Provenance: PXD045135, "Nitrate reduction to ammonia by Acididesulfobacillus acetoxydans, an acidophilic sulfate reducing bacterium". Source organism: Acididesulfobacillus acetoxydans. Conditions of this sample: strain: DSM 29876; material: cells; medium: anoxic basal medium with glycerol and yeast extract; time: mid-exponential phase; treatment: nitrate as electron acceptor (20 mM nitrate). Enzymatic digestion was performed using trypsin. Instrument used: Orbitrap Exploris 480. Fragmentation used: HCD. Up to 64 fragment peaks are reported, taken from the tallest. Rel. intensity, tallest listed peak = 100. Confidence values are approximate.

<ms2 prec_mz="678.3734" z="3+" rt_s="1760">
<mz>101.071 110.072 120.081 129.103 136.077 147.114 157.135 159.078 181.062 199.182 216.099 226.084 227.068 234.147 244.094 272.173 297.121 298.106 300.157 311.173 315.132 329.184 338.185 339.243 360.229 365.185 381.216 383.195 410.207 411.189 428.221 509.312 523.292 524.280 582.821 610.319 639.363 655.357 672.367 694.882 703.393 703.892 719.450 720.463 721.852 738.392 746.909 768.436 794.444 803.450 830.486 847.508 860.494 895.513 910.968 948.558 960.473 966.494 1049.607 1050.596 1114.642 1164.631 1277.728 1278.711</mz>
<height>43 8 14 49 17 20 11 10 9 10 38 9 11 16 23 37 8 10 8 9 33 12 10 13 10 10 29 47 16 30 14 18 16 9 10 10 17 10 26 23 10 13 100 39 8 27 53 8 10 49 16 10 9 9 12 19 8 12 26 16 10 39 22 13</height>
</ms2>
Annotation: 147.11 (y1 +K) | 234.15 (y2 +S) | 381.22 (y3 +F) | 509.31 (y4 +K) | 719.45 (y6 +PL) | 360.23 (y6(2+)) | 847.51 (y7 +Q) | 948.56 (y8 +T) | 1049.61 (y9 +T) | 1164.63 (y10 +D) | 582.82 (y10(2+)) | 1277.73 (y11 +L) | 639.36 (y11(2+)) | 703.39 (y12(2+) +Q) | 746.91 (y13(2+) +S) | 803.45 (y14(2+) +L) | 895.51 (y16(2+) +AI) | 244.09 (b2 +QD) | 315.13 (b3 +A) | 428.22 (b4 +I) | 129.10 (y1-18) | 830.49 (y7-17) | 694.88 (y12-17(2+)) | 794.44 (y14-18(2+)) | 226.08 (b2-18) | 227.07 (b2-17) | 297.12 (b3-18) | 298.11 (b3-17) | 410.21 (b4-18) | 411.19 (b4-17) | 523.29 (b5-18) | 524.28 (b5-17) | 610.32 (b6-18) | 966.49 (b9-18) | 101.07 (a1) | 216.10 (a2) | 672.37 (prec-18(3+)) | 300.16 (int(DAI)) | 311.17 (int(LSQ-18)) | 329.18 (int(LSQ)) | 339.24 (int(PLK)) | 120.08 (imm(F)) | 703.89 (y12(2+) M+1)
Ranked matches:
  QDAILSQLDTTQPLKFSK (confident)
Modified residues: none | Calculated monoisotopic mass: 2032.0841 Da | Mass error: +7.0 ppm | Explained intensity: 74% | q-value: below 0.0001 | Species: Acididesulfobacillus acetoxydans